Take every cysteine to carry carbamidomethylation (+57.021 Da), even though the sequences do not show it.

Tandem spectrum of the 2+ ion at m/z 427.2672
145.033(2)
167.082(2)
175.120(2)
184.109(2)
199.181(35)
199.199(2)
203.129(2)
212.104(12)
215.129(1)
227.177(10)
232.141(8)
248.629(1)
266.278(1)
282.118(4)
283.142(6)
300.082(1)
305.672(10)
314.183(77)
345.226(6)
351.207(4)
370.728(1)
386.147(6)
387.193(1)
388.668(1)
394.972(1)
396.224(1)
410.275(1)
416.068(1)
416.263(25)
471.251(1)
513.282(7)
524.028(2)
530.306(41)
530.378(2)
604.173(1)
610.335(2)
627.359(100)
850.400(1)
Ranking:
1. LLPNAIGR (very high)
PTMs: none; Formula: C38H68N12O10; Calculated monoisotopic mass: 852.5181 Da; Share of listed intensity explained: 90%; Cleavages seen: 7 of 7; Residues whose order the peaks leave open: none
Explained peaks:
627.36  y6+
314.18  y6++
530.31  y5+
199.18  a2+
416.26  y4+
212.10  internal PN
227.18  b2+
305.67  y6-NH3++
232.14  y2+
513.28  y5-NH3+
283.14  internal PNA
345.23  y3+
184.11  internal PN-CO
175.12  y1+
610.34  y6-NH3+
370.73  y7++
396.22  internal LPNA

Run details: Organism: Homo sapiens. The digestion used trypsin. The spectra were recorded with HCD fragmentation.